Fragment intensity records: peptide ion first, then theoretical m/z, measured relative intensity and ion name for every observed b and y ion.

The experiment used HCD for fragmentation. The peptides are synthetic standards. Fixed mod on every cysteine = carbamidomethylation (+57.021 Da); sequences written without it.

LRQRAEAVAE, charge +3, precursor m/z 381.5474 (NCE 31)
148.060 : 61 (y1) / 219.098 : 15 (y2) / 277.680 : 2 (b4++) / 313.198 : 1 (b5++) / 377.720 : 59 (b6++) / 413.238 : 100 (b7++) / 462.772 : 99 (b8++) / 498.291 : 41 (b9++) / 825.469 : 4 (b7) / 924.537 : 2 (b8)

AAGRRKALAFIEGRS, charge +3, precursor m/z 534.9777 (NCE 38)
106.050 : 100 (y1) / 143.081 : 18 (b2) / 256.656 : 12 (b5++) / 262.151 : 4 (y2) / 281.153 : 3 (y5++) / 319.172 : 82 (y3) / 320.704 : 22 (b6++) / 356.222 : 9 (b7++) / 412.764 : 11 (b8++) / 448.215 : 67 (y4)
448.283 : 20 (b9++) / 512.305 : 11 (b5) / 521.817 : 56 (b10++) / 561.299 : 70 (y5) / 578.359 : 31 (b11++) / 624.365 : 7 (y11++) / 642.880 : 84 (b12++) / 671.391 : 32 (b13++) / 708.367 : 67 (y6) / 779.405 : 60 (y7)
892.489 : 14 (y8) / 963.526 : 10 (y9) / 1091.621 : 5 (y10)

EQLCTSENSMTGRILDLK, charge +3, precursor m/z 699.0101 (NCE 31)
147.113 : 28 (y1) / 258.108 : 50 (b2) / 260.197 : 100 (y2) / 371.193 : 9 (b3) / 375.224 : 10 (y3) / 488.308 : 3 (y4) / 523.805 : 2 (y9++) / 567.321 : 4 (y10++) / 601.392 : 2 (y5) / 624.342 : 15 (y11++)
688.864 : 15 (y12++) / 732.380 : 56 (y13++) / 757.493 : 2 (y6) / 782.904 : 97 (y14++) / 814.515 : 6 (y7) / 862.919 : 84 (y15++) / 915.562 : 9 (y8) / 919.461 : 60 (y16++) / 974.959 : 2 (b17++) / 1046.603 : 5 (y9)
1133.635 : 5 (y10) / 1247.678 : 5 (y11) / 1463.752 : 4 (y13) / 1564.800 : 3 (y14)

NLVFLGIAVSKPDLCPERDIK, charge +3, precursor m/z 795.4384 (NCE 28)
147.113 : 3 (y1) / 228.134 : 56 (b2) / 260.197 : 10 (y2) / 327.203 : 60 (b3) / 474.271 : 15 (b4) / 515.771 : 2 (y8++) / 531.325 : 2 (y4) / 587.355 : 5 (b5) / 621.811 : 6 (y10++) / 644.377 : 3 (b6)
685.858 : 7 (y11++) / 729.375 : 10 (y12++) / 757.420 : 10 (y6) / 778.909 : 16 (y13++) / 814.427 : 35 (y14++) / 870.969 : 16 (y15++) / 899.480 : 82 (y16++) / 917.451 : 5 (y7) / 956.022 : 41 (y17++) / 1029.556 : 100 (y18++)
1030.535 : 60 (y8) / 1063.059 : 6 (b19++) / 1079.090 : 47 (y19++) / 1242.615 : 34 (y10) / 1370.710 : 5 (y11) / 1457.742 : 10 (y12) / 1556.810 : 2 (y13) / 1627.847 : 2 (y14)

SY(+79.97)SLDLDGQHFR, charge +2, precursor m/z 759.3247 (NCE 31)
175.119 : 45 (y1) / 322.187 : 25 (y2) / 331.069 : 100 (b2) / 418.101 : 71 (b3) / 459.246 : 29 (y3) / 494.236 : 7 (y8++) / 531.185 : 6 (b4) / 594.294 : 23 (y10++) / 644.326 : 73 (y5) / 646.212 : 26 (b5)
872.437 : 66 (y7) / 987.464 : 99 (y8) / 1100.548 : 37 (y9) / 1187.580 : 54 (y10)

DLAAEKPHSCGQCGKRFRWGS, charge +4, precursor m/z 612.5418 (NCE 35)
106.050 : 14 (y1) / 229.118 : 63 (b2) / 300.155 : 22 (b3) / 314.669 : 10 (b6++) / 371.193 : 6 (b4) / 475.241 : 1 (b9++) / 497.272 : 8 (y8++) / 500.235 : 3 (b5) / 505.252 : 3 (y4) / 574.928 : 16 (y14+++)
577.288 : 6 (y9++) / 607.279 : 40 (y15+++) / 628.330 : 10 (b6) / 649.977 : 22 (y16+++) / 652.320 : 3 (y5) / 669.828 : 6 (y11++) / 692.992 : 11 (y17+++) / 716.671 : 35 (y18+++) / 740.350 : 72 (y19+++) / 749.843 : 11 (y12++)
793.359 : 30 (y13++) / 861.889 : 16 (y14++) / 910.415 : 100 (y15++) / 974.463 : 4 (y16++)

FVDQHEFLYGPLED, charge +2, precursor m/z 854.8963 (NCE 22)
247.144 : 6 (b2) / 263.087 : 22 (y2) / 473.224 : 46 (y4) / 530.246 : 100 (y5) / 618.788 : 10 (b10++) / 627.289 : 4 (b5) / 667.314 : 27 (b11++) / 693.309 : 43 (y6) / 723.856 : 23 (b12++) / 756.331 : 8 (b6)
788.378 : 42 (b13++) / 806.393 : 12 (y7) / 903.400 : 24 (b7) / 1016.484 : 52 (b8) / 1179.547 : 91 (b9) / 1236.568 : 48 (b10) / 1446.705 : 14 (b12) / 1462.649 : 4 (y12)

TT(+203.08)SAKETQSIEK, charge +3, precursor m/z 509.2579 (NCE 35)
147.113 : 72 (y1) / 276.155 : 58 (y2) / 389.239 : 10 (y3) / 476.271 : 31 (y4) / 481.761 : 47 (y8++) / 517.280 : 16 (y9++) / 560.796 : 75 (y10++) / 604.330 : 12 (y5) / 705.378 : 66 (y6) / 834.420 : 100 (y7)
962.515 : 72 (y8) / 1033.552 : 27 (y9) / 1120.584 : 70 (y10)

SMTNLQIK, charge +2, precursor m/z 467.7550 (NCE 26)
147.113 : 10 (y1) / 219.080 : 23 (b2) / 260.197 : 6 (y2) / 320.127 : 3 (b3) / 358.719 : 2 (y6++) / 388.255 : 5 (y3) / 424.239 : 4 (y7++) / 501.340 : 8 (y4) / 547.254 : 1 (b5) / 615.382 : 17 (y5)
716.430 : 100 (y6) / 847.471 : 3 (y7)

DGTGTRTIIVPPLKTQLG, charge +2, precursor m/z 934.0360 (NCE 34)
189.123 : 1 (y2) / 317.182 : 2 (y3) / 418.230 : 2 (y4) / 458.248 : 6 (b9++) / 507.783 : 5 (b10++) / 546.325 : 12 (y5) / 556.309 : 6 (b11++) / 588.274 : 3 (b6) / 604.835 : 3 (b12++) / 689.321 : 3 (b7)
756.461 : 4 (y7) / 775.949 : 19 (b15++) / 802.405 : 11 (b8) / 839.978 : 7 (b16++) / 853.514 : 35 (y8) / 896.520 : 2 (b17++) / 915.489 : 33 (b9) / 952.583 : 2 (y9) / 1014.558 : 100 (b10) / 1111.611 : 2 (b11)
1321.747 : 16 (b13) / 1449.842 : 4 (b14)

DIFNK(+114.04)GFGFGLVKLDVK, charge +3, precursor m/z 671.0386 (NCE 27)
147.113 : 12 (y1) / 229.118 : 33 (b2) / 246.181 : 84 (y2) / 351.231 : 3 (y6++) / 361.208 : 3 (y3) / 376.187 : 8 (b3) / 407.773 : 2 (y7++) / 436.284 : 6 (y8++) / 474.292 : 5 (y4) / 490.230 : 3 (b4)
509.818 : 4 (y9++) / 538.329 : 9 (y10++) / 602.387 : 14 (y5) / 611.863 : 6 (y11++) / 640.374 : 48 (y12++) / 655.830 : 1 (b11++) / 701.456 : 13 (y6) / 732.367 : 12 (b5) / 761.443 : 31 (y13++) / 769.412 : 21 (b13++)
789.389 : 2 (b6) / 814.540 : 2 (y7) / 818.464 : 51 (y14++) / 825.954 : 3 (b14++) / 871.561 : 14 (y8) / 883.467 : 62 (b15++) / 891.999 : 100 (y15++) / 933.001 : 2 (b16++) / 936.457 : 4 (b7) / 993.479 : 2 (b8)
1018.630 : 3 (y9) / 1075.651 : 5 (y10) / 1197.569 : 2 (b10) / 1279.741 : 4 (y12) / 1310.653 : 2 (b11) / 1409.721 : 2 (b12) / 1537.816 : 2 (b13)

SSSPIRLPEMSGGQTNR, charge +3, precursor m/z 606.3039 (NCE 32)
175.071 : 15 (b2) / 175.119 : 10 (y1) / 288.148 : 1 (y5++) / 289.162 : 4 (y2) / 316.659 : 1 (y6++) / 359.156 : 2 (b4) / 360.175 : 6 (y7++) / 390.210 : 17 (y3) / 419.743 : 3 (b8++) / 425.695 : 3 (y8++)
484.264 : 1 (b9++) / 518.268 : 8 (y4) / 538.743 : 5 (y10++) / 549.784 : 2 (b10++) / 575.290 : 22 (y5) / 595.285 : 2 (y11++) / 628.341 : 5 (b6) / 632.311 : 50 (y6) / 673.336 : 13 (y12++) / 719.343 : 58 (y7)
729.878 : 14 (y13++) / 741.425 : 6 (b7) / 778.404 : 100 (y14++) / 821.920 : 50 (y15++) / 838.478 : 3 (b8) / 850.384 : 19 (y8) / 865.436 : 5 (y16++) / 967.521 : 21 (b9) / 979.426 : 5 (y9) / 1076.479 : 5 (y10)
1098.561 : 5 (b10) / 1189.563 : 2 (y11)

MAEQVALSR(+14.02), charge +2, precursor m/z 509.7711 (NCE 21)
189.135 : 5 (y1) / 203.085 : 42 (b2) / 276.167 : 29 (y2) / 332.127 : 27 (b3) / 344.211 : 4 (y6++) / 389.251 : 28 (y3) / 408.732 : 34 (y7++) / 444.251 : 9 (y8++) / 460.186 : 24 (b4) / 460.288 : 100 (y4)
559.254 : 34 (b5) / 559.356 : 53 (y5) / 630.292 : 10 (b6) / 687.415 : 45 (y6) / 743.376 : 7 (b7) / 816.457 : 51 (y7) / 830.408 : 2 (b8) / 887.495 : 27 (y8)